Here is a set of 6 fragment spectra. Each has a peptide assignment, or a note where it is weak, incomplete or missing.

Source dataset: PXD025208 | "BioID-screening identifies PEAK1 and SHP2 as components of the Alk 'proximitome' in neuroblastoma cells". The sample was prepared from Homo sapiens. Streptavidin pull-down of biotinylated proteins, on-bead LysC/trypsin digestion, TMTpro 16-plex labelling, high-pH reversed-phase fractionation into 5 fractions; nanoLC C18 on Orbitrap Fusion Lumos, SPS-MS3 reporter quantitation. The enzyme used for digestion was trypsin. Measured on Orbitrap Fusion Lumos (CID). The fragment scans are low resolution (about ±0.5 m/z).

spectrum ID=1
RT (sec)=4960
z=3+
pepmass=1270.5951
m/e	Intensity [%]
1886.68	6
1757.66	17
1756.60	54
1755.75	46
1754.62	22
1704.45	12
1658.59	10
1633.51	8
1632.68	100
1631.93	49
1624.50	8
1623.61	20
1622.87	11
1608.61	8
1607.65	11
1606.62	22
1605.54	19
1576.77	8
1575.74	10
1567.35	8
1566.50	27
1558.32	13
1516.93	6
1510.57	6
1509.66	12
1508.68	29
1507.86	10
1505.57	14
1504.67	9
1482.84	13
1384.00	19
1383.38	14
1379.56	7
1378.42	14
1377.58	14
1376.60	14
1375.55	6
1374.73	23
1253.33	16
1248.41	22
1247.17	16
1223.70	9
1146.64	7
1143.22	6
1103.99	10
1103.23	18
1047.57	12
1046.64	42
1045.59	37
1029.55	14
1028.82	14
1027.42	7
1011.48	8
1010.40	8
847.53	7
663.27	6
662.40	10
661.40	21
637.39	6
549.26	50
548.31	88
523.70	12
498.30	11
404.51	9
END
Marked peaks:
548.31	y2
661.40	y3
662.40	y3 isotope
847.53	y5
1045.59	y7
1146.64	y8
1376.60	b9
1377.58	b9 isotope
1504.67	b10
1605.54	b11
1606.62	b11 isotope
1622.87	y12
1754.62	b12
Top candidate: (+304.21)-VPDDEEEEEQTC(+45.99)PSTFSEEMTPTSVIPK(+304.21) selected as M+1, 80%; or (+304.21)-VPDDEEEEEQ(+0.98)TC(+45.99)PSTFSEEMTPTSVIPK(+304.21), 5%
From protein: Phosphatase and actin regulator 4 (PHACTR4, Q8IZ21) | Residues: 474-501 | Protein's organism: Homo sapiens

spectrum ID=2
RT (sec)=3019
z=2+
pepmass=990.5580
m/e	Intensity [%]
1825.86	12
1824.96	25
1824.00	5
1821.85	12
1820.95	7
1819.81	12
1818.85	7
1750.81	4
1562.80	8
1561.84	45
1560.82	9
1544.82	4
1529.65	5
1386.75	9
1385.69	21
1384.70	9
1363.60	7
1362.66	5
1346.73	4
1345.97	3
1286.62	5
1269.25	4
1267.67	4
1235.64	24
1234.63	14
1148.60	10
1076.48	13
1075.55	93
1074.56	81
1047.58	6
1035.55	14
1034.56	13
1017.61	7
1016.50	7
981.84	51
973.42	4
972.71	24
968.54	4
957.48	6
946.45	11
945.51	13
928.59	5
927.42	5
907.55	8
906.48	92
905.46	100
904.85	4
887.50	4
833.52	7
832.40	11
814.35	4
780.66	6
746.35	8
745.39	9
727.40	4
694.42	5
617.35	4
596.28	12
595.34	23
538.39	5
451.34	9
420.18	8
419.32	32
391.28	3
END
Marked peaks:
391.28	a1
419.32	b1
420.18	b1 isotope
451.34	y1
538.39	y2
595.34	y3
617.35	b3
694.42	y4
727.40	b4-H2O
745.39	b4
814.35	b5-H2O
832.40	b5
833.52	b5 isotope
887.50	y6-H2O
905.46	y6
927.42	b6-H2O
928.59	b6-NH3
945.51	b6
981.84	p-NH3(2+)
1016.50	y7-H2O
1017.61	y7-NH3
1034.56	y7
1074.56	b7
1234.63	y9
1267.67	b9-H2O
1362.66	y10
1384.70	b10
1560.82	y12
Top candidate: (+304.21)-NPTQSLEPNVGSK(+304.21) selected as M+1, 75%; or (+304.21)-NPTQSLEPN(+0.98)VGSK(+304.21), 25%
From protein: Protein FAM171B (FAM171B, Q6P995) | Residues: 480-492 | Protein's organism: Homo sapiens

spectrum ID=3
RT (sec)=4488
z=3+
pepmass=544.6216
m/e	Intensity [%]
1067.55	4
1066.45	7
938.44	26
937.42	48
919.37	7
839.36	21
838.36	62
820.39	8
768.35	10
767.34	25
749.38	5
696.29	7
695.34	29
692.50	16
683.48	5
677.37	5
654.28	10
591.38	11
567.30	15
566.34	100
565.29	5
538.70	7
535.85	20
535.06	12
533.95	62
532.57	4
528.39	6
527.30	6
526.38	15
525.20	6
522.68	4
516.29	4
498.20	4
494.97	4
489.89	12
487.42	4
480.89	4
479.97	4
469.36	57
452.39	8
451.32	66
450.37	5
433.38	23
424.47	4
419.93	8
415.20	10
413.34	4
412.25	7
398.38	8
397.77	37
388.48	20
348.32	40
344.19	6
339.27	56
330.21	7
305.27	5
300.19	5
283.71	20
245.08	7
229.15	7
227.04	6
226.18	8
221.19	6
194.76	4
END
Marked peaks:
221.19	a2
226.18	y1(2+)
283.71	y2(2+)
348.32	y3(2+)
397.77	y4(2+)
433.38	y5(2+)
451.32	y1
452.39	y1 isotope
469.36	b8(2+)
489.89	y6(2+)
525.20	b4
533.95	b9(2+)
566.34	y2
567.30	y2 isotope
591.38	b10(2+)
654.28	b5
677.37	y3-H2O
692.50	y9(2+)
695.34	y3
696.29	y3 isotope
767.34	b6
768.35	b6 isotope
820.39	b7-H2O
838.36	b7
839.36	b7 isotope
937.42	b8
938.44	b8 isotope
1066.45	b9
1067.55	b9 isotope
Top candidate: TFFEELAVEDK(+304.21), 99%
Share of listed intensity explained: 72% | Bond coverage: 8 of 10 | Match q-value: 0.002 | From protein: ATP-binding cassette sub-family F member 1 (ABCF1, Q8NE71) | Residues: 40-50 | Protein's organism: Homo sapiens

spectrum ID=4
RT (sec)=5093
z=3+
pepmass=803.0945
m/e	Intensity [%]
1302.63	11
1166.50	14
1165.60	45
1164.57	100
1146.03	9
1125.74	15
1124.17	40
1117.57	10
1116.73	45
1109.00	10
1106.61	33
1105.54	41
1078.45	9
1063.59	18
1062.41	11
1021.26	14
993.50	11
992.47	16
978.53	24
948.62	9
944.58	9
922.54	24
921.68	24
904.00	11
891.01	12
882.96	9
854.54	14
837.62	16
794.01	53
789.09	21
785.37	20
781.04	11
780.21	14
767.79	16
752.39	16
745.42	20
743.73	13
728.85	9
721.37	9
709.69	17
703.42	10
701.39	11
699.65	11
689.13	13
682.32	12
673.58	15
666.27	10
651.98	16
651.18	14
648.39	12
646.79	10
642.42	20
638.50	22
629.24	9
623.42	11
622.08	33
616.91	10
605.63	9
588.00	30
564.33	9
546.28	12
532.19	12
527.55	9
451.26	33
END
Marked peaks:
546.28	b2
622.08	b8(2+)
651.18	y11(2+)
743.73	y13(2+)
785.37	b11(2+)
837.62	y7
921.68	b5
992.47	b6
993.50	b6 isotope
1105.54	b7
1106.61	b7 isotope
1116.73	b17(2+)
1164.57	y10
1165.60	y10 isotope
Top candidate: (+304.21)-QLFLDAIHPTEAIFSEDR selected as M+1, 55%

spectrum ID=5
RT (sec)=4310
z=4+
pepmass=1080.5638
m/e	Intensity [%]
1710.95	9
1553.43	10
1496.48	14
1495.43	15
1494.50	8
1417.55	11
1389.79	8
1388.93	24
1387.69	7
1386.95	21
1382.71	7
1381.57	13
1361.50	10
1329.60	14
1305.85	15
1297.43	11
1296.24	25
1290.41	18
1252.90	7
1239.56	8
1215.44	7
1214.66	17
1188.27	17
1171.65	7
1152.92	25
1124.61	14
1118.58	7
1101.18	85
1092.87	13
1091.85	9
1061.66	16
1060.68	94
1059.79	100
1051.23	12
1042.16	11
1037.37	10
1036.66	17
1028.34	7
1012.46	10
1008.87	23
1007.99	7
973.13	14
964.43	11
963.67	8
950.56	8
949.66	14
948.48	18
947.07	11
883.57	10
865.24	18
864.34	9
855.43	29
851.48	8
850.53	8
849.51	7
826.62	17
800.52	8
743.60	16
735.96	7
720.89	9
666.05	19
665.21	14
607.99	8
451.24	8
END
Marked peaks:
451.24	y1
607.99	b8(2+)
665.21	b9(2+)
743.60	b11(2+) or y16-H2O(3+)
826.62	y10(2+)
849.51	b5
864.34	y20(3+) or b13(2+)
883.57	y2
947.07	y13(2+)
948.48	b6
949.66	b6 isotope
1007.99	b16(2+)
1036.66	b17(2+)
1059.79	y15(2+)
1214.66	b8
1239.56	b21-H2O(2+)
1329.60	b9
Top candidate: (+304.21)-VMSNLVEHN(+0.98)GVLESEAGQPQALGSSGTC(+45.99)SSLK(+304.21)K(+304.21) selected as M+2, 85%
Share of listed intensity explained: 28% | Bond coverage: 11 of 32 | From protein: Ribosomal RNA processing protein 1 homolog B (RRP1B, Q14684) | Residues: 601-633 | Protein's organism: Homo sapiens

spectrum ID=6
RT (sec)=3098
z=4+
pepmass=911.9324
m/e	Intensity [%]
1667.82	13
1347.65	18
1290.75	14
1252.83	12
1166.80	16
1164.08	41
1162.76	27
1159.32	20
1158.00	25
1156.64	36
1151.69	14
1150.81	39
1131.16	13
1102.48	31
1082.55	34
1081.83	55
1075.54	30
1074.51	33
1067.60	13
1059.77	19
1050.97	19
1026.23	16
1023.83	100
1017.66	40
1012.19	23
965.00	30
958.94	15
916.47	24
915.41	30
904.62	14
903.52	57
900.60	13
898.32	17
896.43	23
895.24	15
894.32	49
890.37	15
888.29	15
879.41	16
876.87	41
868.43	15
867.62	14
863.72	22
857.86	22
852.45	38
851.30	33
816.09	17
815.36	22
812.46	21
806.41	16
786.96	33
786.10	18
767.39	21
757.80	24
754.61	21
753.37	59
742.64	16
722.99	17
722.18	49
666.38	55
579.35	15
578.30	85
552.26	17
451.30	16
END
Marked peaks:
451.30	y1
552.26	y2
578.30	b3
579.35	b3 isotope
666.38	y3
722.18	b10(2+)
742.64	y11(2+)
753.37	y4
786.10	b19(3+) or b11(2+)
857.86	b21(3+)
868.43	y21(3+)
876.87	b22(3+)
879.41	b6
915.41	b14(2+)
916.47	y5
1017.66	y6
1074.51	y7
1081.83	b17(2+)
1102.48	y18(2+)
Top candidate: (+304.21)-SAN(+0.98)GFPYREDEEGAFGEHGSQGTYSNTK(+304.21), 85%
Share of listed intensity explained: 37% | Bond coverage: 13 of 27 | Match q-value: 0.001 | From protein: Microtubule-associated protein 2 (MAP2, P11137) | Residues: 44-71 | Protein's organism: Homo sapiens